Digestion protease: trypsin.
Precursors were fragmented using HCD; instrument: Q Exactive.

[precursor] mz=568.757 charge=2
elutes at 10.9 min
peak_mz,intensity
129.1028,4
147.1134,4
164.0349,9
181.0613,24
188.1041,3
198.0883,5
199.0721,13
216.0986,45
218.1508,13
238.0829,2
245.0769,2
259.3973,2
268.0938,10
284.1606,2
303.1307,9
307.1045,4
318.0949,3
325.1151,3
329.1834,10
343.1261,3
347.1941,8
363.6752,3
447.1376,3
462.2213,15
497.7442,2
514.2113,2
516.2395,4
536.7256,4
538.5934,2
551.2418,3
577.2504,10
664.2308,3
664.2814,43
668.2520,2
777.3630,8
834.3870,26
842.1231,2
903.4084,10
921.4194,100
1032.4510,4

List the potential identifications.
SQSGLSDDEAK
How sure: very high, 99%

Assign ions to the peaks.
129.1028 = y1-18 | 147.1134 = y1 | 188.1041 = a2 | 198.0883 = b2-18 | 199.0721 = b2-17 | 216.0986 = b2 | 218.1508 = y2 | 245.0769 = internal-DE | 303.1307 = b3 | 318.0949 = internal-SDD | 329.1834 = y3-18 | 343.1261 = b4-17 | 347.1941 = y3 | 447.1376 = internal-SDDE | 462.2213 = y4 | 516.2395 = y10-18(2+) | 577.2504 = y5 | 664.2814 = y6 | 777.3630 = y7 | 834.3870 = y8 | 903.4084 = y9-18 | 921.4194 = y9 | 1032.4510 = y10-17

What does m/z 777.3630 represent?
m/z 777.3630 corresponds to y7, i.e. the last 7 residues (LSDDEAK), charge 1+.

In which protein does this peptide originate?
Light-harvesting protein (THSYN_31115, A0A2K8UIM8), residues 7 to 17.

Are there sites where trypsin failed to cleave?
No missed sites.